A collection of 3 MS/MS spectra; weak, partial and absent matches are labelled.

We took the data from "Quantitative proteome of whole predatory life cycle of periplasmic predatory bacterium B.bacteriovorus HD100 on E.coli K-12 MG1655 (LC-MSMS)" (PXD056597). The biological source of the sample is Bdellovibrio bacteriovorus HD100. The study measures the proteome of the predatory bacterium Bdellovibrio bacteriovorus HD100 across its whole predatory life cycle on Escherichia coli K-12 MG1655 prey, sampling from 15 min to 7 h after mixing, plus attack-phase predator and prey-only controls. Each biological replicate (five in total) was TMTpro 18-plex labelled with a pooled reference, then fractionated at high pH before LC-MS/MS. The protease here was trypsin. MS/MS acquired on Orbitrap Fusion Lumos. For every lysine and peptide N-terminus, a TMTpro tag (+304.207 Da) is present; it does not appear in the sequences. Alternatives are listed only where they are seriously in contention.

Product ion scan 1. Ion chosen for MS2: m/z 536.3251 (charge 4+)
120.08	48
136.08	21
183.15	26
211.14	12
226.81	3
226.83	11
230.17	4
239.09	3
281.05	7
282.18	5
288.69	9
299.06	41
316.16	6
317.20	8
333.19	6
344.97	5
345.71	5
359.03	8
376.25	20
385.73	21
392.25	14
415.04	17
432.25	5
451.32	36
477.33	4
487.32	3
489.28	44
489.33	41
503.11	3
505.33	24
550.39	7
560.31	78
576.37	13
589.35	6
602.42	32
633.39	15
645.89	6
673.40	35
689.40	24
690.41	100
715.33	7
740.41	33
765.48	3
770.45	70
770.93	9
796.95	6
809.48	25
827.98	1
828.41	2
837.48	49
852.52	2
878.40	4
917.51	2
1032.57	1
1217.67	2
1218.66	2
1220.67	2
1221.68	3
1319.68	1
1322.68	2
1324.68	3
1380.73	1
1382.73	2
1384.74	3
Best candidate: ALLYSINREDLVK
Reliability: 0.99
Competing matches: none found
Fragment assignments:
* 136.08 = imm Y
* 376.25 = b_1
* 451.32 = y_1
* 489.33 = b_2
* 550.39 = y_2
* 589.35 = y_7 2+
* 602.42 = b_3
* 645.89 = y_8 2+
* 689.40 = y_9 2+
* 740.41 = b_10 2+
* 765.48 = b_4
* 770.93 = y_10 2+
* 796.95 = b_11 2+
* 837.48 = b_12-H2O 2+
* 852.52 = b_5

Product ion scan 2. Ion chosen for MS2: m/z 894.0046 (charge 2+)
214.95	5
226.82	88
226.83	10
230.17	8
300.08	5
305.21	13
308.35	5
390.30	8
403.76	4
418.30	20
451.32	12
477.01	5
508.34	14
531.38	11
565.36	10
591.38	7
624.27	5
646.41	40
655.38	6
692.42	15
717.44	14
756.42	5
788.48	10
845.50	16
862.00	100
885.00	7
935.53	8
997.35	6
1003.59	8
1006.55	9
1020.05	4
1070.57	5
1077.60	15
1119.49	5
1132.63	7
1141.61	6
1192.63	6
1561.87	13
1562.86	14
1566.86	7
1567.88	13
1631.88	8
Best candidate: LLDAAGWTM[+15.9949]GK
Reliability: 0.99
Competing matches: none found
Fragment assignments:
* 305.21 = intact tag
* 390.30 = a_1
* 418.30 = b_1
* 451.32 = y_1
* 508.34 = y_2
* 531.38 = b_2
* 591.38 = y_3-CH4SO
* 646.41 = b_3
* 655.38 = y_3
* 692.42 = y_4-CH4SO
* 717.44 = b_4
* 756.42 = y_4
* 788.48 = b_5
* 845.50 = b_6
* 862.00 = parent-CH4SO 2+
* 885.00 = parent-H2O 2+
* 935.53 = y_6-CH4SO
* 1070.57 = y_7
* 1077.60 = y_8-CH4SO
* 1132.63 = b_8
* 1141.61 = y_8
* 1192.63 = y_9-CH4SO

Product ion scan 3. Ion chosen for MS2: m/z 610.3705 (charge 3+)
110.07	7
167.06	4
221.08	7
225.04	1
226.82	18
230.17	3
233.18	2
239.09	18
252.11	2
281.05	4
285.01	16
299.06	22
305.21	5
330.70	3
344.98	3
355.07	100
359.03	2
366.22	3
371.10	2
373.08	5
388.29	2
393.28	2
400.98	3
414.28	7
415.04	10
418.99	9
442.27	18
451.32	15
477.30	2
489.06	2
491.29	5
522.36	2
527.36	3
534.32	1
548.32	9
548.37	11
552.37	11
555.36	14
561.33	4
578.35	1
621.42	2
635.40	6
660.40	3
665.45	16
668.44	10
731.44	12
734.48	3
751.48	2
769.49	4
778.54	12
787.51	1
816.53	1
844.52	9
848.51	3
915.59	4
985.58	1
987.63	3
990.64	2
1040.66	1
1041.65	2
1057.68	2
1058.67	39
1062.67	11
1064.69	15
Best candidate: QQVALHNVSPK
Reliability: 0.75
Competing matches: QQVAIHNVSPK (0.25)
The I/L forms fit the peaks equally well.
Fragment assignments for the leading candidate:
* 110.07 = imm H
* 305.21 = intact tag
* 451.32 = y_1
* 491.29 = b_6 2+
* 548.32 = b_7 2+
* 548.37 = y_2
* 561.33 = b_2
* 635.40 = y_3
* 660.40 = b_3
* 731.44 = b_4
* 734.48 = y_4
* 816.53 = a_5
* 844.52 = b_5
* 848.51 = y_5
* 985.58 = y_6